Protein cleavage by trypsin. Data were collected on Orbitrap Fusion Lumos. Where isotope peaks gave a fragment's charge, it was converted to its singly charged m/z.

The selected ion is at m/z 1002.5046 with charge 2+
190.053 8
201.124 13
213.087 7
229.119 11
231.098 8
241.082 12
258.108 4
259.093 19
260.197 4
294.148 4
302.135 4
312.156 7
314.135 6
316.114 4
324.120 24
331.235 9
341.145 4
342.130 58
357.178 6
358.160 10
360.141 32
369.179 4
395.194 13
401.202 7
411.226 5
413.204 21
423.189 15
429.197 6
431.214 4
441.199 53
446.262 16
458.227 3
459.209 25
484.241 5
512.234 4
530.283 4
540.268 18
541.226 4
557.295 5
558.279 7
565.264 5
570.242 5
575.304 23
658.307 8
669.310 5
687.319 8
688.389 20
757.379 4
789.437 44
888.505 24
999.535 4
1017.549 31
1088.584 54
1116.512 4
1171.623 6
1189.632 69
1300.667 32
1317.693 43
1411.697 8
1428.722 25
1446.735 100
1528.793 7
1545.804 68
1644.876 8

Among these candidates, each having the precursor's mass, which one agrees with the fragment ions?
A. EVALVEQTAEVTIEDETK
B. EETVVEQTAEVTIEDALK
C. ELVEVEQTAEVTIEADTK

Option: B; peptide: EETVVEQTAEVTIEDALK. b and y ions that find a matching peak: 1 for A, 20 for B and 0 for C.

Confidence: 99%
Peak annotations: 1446.735 y13, 1189.632 y11, 1545.804 y14, 342.130 b3-H2O, 1088.584 y10, 441.199 b4-H2O, 789.437 y7, 1317.693 y12, 360.141 b3, 1300.667 y12-NH3, 1017.549 y9, 459.209 b4, 1428.722 y13-H2O, 888.505 y8, 575.304 y5, 688.389 y6, 259.093 b2, 540.268 b5-H2O, 446.262 y4, 201.124 internal TV, 241.082 b2-H2O, 229.119 internal VE, 358.160 internal IED, 331.235 y3, 231.098 a2, 687.319 b6, 1411.697 b13-H2O, 1644.876 y15, 401.202 internal TAEV, 558.279 b5, 357.178 internal VEQ, 429.197 internal IEDA, 1171.623 y11-H2O, 669.310 b6-H2O, 557.295 y5-H2O, 260.197 y2, 1116.512 b10, 258.108 internal EQ, 530.283 a5, 302.135 internal TAE, 999.535 y9-H2O, 316.114 internal EDA, 431.214 a4, 458.227 internal VEQT